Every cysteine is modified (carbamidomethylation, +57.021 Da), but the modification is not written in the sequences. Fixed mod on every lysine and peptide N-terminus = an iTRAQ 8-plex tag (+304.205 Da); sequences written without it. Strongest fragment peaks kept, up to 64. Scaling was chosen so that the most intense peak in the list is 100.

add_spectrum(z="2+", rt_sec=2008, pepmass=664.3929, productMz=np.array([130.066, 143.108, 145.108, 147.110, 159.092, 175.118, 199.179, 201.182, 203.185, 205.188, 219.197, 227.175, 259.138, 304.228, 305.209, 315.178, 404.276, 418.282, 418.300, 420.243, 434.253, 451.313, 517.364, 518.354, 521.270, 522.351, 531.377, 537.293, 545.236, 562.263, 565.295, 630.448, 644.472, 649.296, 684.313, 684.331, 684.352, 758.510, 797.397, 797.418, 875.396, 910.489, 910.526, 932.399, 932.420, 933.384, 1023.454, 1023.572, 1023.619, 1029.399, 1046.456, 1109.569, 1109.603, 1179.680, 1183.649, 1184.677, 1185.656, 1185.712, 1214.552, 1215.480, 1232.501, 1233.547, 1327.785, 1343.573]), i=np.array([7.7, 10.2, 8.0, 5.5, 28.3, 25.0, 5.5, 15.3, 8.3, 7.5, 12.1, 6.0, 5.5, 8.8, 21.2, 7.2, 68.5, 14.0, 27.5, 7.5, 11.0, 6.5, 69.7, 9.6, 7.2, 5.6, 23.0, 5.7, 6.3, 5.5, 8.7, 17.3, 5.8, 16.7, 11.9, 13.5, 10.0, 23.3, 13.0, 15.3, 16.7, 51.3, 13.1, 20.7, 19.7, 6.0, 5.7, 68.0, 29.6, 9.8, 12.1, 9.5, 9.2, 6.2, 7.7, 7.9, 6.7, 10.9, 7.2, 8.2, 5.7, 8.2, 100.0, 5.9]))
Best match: LLIYSASTR
Confidence: 99%
Close rivals: nothing close
Chemical formula: C53[13C]7H102N15[15N]O17
Explained intensity: 27%
Observed mass: 1326.771 Da
Residues whose order the peaks leave open: S5-T8
Explained peaks:
175.118	y1+
259.138	y2-NH3+
418.300	b1+
521.270	y5+
531.377	b2+
644.472	b3+
684.331	y6+
797.418	y7+
910.489	y8+
1327.785	precursor+

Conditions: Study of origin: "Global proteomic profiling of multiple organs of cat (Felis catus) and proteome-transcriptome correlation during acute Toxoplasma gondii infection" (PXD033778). The sample comes from Felis catus. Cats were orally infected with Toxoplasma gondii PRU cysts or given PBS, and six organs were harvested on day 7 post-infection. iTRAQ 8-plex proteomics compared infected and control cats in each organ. The sample: time: 7 days post-infection. Protease used: trypsin. The instrument in this experiment was TripleTOF 5600.